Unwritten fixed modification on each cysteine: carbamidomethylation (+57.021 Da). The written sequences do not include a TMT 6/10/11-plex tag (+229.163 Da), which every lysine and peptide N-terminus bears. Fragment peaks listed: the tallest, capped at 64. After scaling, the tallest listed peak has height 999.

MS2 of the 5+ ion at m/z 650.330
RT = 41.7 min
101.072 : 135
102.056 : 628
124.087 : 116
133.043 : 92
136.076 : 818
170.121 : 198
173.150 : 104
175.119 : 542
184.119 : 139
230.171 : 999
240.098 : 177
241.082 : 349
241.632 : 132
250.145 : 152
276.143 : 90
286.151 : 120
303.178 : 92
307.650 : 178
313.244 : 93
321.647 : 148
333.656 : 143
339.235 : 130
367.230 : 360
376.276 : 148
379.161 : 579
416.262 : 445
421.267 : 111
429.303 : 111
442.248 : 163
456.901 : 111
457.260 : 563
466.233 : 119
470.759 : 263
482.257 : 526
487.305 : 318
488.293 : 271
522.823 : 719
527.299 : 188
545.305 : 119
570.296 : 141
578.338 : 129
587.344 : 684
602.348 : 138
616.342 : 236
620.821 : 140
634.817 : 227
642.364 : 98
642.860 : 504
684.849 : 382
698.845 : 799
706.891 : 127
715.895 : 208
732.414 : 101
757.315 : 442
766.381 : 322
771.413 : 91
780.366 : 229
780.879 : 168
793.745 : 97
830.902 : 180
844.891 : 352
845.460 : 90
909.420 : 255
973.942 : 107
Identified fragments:
230.171	intact tag
136.076	imm(Y)
698.845	b9^2
522.823	y7^2
587.344	y8^2
102.056	imm(E)
379.161	b4^2
175.119	y1
482.257	b2
642.860	y9-NH3^2
416.262	y3
757.315	b4
367.230	b1
487.305	y6^2
909.420	b12^2
616.342	y5
634.817	b8^2
715.895	y10^2
527.299	y4-H2O
321.647	b3^2
570.296	b7^2
184.119	b1^2
101.072	imm(Q)
241.632	b2^2
339.235	a1
578.338	y8-H2O^2
706.891	y10-H2O^2
286.151	y2-NH3
545.305	y4
466.233	b9^3
429.303	internal-AK
973.942	b13^2
642.364	y9-H2O^2
133.043	imm(C(cam))
303.178	y2
771.413	y11-H2O^2
Peptide matches: {"HDCDLLREQYEEEQEAKAELQR": 0.99}
Formula: C131[13C]8H221N37[15N]2O48S
Calculated mass: 3246.5981 Da
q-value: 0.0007
Precursor neutral mass: 3246.614 Da
Order not fixed by the main ion series: L5-R7, Y10-E12

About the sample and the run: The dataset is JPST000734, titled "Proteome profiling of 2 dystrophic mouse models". The sample is from Mus musculus. Experimental condition: strain: C57BL/6 background; material: tibialis anterior muscle; health: mixed: healthy and Duchenne muscular dystrophy models; multiplexed genotypes: wild type, mdx, mdx52 (3 mice each); fraction: IEF fraction 43. Proteolytic enzyme: trypsin. Precursors were fragmented using HCD; instrument: Q Exactive.